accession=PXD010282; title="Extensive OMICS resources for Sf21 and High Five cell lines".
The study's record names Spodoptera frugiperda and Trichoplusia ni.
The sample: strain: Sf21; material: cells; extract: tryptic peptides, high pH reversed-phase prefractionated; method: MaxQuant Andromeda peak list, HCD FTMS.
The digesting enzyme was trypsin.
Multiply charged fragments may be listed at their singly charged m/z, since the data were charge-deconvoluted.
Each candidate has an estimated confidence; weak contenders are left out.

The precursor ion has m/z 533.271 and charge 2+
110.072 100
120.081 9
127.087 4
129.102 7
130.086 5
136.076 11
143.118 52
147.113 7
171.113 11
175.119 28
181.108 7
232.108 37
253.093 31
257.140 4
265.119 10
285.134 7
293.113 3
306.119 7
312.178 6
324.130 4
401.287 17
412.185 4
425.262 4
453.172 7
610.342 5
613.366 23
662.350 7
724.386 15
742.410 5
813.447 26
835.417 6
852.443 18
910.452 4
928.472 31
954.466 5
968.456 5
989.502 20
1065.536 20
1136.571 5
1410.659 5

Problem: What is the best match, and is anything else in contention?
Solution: HDAEPDLLR, probability 0.99

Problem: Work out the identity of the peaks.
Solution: immonium H (110.072); y1 (175.119); b2 (253.093); b3-H2O (306.119); b3 (324.130); y3 (401.287); b4 (453.172); y5 (613.366); y6 (742.410); y7 (813.447); y8 (928.472); prec (1065.536)

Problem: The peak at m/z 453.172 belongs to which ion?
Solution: m/z 453.172 is labelled b4, which refers to the first 4 residues (HDAE), charge 1+.

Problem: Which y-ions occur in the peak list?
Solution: y1, y3, y5, y6, y7 and y8.

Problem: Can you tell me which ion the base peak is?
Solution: At m/z 110.072 the ion is immonium H, which denotes the immonium ion of histidine.